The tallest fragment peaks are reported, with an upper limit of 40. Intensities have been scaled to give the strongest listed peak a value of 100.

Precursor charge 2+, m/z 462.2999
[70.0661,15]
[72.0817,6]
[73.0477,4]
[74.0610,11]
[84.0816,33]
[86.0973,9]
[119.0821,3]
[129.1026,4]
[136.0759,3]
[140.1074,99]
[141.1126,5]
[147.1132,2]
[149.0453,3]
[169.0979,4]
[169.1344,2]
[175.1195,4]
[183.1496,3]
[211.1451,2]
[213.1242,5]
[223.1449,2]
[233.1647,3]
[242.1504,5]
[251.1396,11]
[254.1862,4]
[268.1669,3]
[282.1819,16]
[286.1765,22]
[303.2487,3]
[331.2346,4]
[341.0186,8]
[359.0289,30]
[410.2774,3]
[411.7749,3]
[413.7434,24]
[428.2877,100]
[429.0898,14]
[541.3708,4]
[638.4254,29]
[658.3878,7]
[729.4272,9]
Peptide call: TK(+56.03)PIPK(+56.03)K [0.90]
Mods: propionylation on K2 and propionylation on K6 | Calculated mass: 922.5852 Da | Mass error: +0.1 ppm | Backbone bonds with an ion: 6 of 6 | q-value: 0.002 | Measured neutral mass: 922.585 Da
Labelled peaks: y1 = 147.1132, y2 = 331.2346, y3 = 428.2877, y4 = 541.3708, y5 = 638.4254, y6++ = 411.7749, b2 = 286.1765, y1-H2O = 129.1026, y3-H2O = 410.2774, b2-H2O = 268.1669, a1 = 74.0610, immonium P = 70.0661, immonium K-NH3 = 84.0816, immonium L/I = 86.0973

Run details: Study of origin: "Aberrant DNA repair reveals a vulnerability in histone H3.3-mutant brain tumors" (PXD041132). Sample organism: Homo sapiens. Experimental condition: strain: U2OS; material: cells (histone gel bands from total extract). Protein cleavage by trypsin. Recorded with HCD fragmentation (instrument: Q Exactive HF).